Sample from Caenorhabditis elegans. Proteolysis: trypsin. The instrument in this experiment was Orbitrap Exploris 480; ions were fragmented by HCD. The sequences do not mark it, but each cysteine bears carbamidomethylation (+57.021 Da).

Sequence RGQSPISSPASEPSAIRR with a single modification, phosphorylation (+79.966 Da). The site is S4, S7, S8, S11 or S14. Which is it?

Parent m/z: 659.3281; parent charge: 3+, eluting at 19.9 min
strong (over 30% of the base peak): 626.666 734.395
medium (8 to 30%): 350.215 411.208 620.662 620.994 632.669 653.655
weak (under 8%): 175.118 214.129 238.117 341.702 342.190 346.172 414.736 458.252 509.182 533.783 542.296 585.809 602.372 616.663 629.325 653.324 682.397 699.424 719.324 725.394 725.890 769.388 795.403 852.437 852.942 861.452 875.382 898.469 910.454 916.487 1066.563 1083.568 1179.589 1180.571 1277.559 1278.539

Modification at S4 explains y12++ at 629.325, b6 at 719.324 and y14++ at 734.395; modification at S7 does not. The ions y11++ at 585.809, y12++ at 629.325 and y14++ at 734.395 fit S4 and not S8. Compatible with y10++ at 542.296, y12++ at 629.325 and y14++ at 734.395: S4. Not compatible: S11. With the modification at S4, the peptide reads RGQS[+79.9663]PISSPASEPSAIRR.

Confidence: 99%
Fragment annotation:
ion	m/z
prec-H3PO4+++	626.666
y14++	734.395
b4-H3PO4	411.208
y6++	350.215
prec-NH3+++	653.655
y1	175.118
y6	699.424
prec-H2O+++	653.324
y6-NH3	682.397
y10++	542.296
y12++	629.325
y17-H3PO4++	861.452
y11++	585.809
b2	214.129
b8-H3PO4	795.403
b12	1277.559
y14-NH3++	725.890
y8++	458.252
y6-NH3++	341.702
b6	719.324
b17-H3PO4++ iso1	852.942
b3	342.190
y8-NH3	898.469
y10-NH3++	533.783
b8-H2O	875.382
y5	602.372
y10-NH3	1066.563
y14-H2O++	725.394
b17-H3PO4++	852.437
b4	509.182
y7++	414.736